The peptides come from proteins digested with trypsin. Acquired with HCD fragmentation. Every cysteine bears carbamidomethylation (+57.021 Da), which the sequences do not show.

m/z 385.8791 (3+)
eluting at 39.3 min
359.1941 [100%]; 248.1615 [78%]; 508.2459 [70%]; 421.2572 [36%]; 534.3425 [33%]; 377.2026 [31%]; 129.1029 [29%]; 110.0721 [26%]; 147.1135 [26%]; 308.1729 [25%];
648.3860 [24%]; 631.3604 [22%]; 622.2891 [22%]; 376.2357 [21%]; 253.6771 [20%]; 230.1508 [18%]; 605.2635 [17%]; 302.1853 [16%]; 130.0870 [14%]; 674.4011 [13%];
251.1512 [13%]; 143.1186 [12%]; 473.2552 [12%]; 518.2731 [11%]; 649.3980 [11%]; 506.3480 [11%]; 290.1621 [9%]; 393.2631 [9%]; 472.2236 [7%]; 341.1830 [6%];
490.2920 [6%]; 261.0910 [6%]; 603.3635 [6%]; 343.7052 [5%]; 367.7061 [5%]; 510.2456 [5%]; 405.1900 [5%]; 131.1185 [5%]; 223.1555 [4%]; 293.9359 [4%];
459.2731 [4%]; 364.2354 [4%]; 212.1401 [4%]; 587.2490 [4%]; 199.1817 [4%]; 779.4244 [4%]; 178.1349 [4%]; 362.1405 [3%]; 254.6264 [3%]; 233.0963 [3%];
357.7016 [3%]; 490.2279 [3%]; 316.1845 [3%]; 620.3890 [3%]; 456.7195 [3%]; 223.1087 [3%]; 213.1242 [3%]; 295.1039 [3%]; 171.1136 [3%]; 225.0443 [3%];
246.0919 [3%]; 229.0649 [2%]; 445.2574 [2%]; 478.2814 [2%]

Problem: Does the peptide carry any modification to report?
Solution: No modifications to list.

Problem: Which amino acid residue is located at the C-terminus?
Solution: K, that is, lysine.

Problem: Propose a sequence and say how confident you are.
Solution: GLHLLNMETK, probability 99%

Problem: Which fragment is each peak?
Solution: 359.1941 is y3-18, 248.1615 is y2, 508.2459 is y4, 421.2572 is b4, 534.3425 is b5, 377.2026 is y3, 129.1029 is y1-18, 110.0721 is immonium H, 147.1135 is y1, 308.1729 is b3, 648.3860 is b6, 631.3604 is b6-17, 622.2891 is y5, 230.1508 is y2-18, 605.2635 is y5-17, 130.0870 is y1-17, 251.1512 is int(LH), 143.1186 is a2, 506.3480 is a5, 290.1621 is b3-18, 393.2631 is a4, 261.0910 is int(ME), 223.1555 is int(LH-28), 364.2354 is int(LHL), 779.4244 is b7, 362.1405 is int(MET), 254.6264 is y4^2, 233.0963 is int(ME-28), 316.1845 is b6-17^2, 620.3890 is a6, 171.1136 is b2, 246.0919 is int(NM), 478.2814 is int(HLLN)

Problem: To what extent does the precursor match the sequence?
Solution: By calculation the m/z is 385.8779, which means an error of +3.2 ppm.

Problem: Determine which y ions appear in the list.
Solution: y1, y2, y3, y4 and y5.

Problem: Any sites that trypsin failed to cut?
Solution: No site was missed.